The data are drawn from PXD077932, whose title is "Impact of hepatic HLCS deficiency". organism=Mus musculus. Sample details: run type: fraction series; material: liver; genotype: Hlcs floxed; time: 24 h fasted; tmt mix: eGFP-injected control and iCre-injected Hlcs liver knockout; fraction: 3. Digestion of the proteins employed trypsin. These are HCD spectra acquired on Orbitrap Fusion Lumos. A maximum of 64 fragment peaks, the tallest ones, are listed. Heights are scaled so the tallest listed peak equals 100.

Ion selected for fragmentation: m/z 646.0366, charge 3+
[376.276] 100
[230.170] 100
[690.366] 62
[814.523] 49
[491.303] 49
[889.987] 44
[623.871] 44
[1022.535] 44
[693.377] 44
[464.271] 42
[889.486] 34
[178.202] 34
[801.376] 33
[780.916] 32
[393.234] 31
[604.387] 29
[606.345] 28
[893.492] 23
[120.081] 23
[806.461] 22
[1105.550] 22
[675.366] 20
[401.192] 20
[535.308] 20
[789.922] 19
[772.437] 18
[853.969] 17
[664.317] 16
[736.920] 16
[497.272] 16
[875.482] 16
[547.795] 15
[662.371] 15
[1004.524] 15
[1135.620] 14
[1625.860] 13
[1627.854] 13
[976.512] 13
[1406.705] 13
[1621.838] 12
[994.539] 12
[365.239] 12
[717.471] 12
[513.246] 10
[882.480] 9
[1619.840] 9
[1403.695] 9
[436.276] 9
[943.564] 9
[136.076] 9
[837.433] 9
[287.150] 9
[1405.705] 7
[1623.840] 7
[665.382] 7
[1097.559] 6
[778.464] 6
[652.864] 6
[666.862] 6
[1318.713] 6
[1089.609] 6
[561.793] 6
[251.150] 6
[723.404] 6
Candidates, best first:
1) [TMT6plex]-YAPEFREPLIDK[TMT6plex] [very strong, 99%]
Formula: C85[13C]8H144N18[15N]2O24
Calculated mass: 1935.0871 Da
Precursor error: +0.4 ppm
Neutral mass: 1935.088 Da
Ion assignments: 376.28 is y1 +K[TMT6plex], 491.30 is y2 +D, 604.39 is y3 +I, 717.47 is y4 +L, 814.52 is y5 +P, 943.56 is y6 +E, 623.87 is y8 2+ +FR, 736.92 is y10 2+ +PE, 772.44 is y11 2+ +A, 393.23 is b1 +[TMT6plex]-Y, 464.27 is b2 +A, 690.37 is b4 +PE, 837.43 is b5 +F, 497.27 is b6 2+ +R, 561.79 is b7 2+ +E, 666.86 is b9 2+ +PL, 723.40 is b10 2+ +I, 780.92 is b11 2+ +D, 976.51 is b6-NH3, 1105.55 is b7-NH3, 365.24 is a1, 436.28 is a2, 662.37 is a4, 120.08 is Imm-F, 136.08 is Imm-Y, 230.17 is tag ion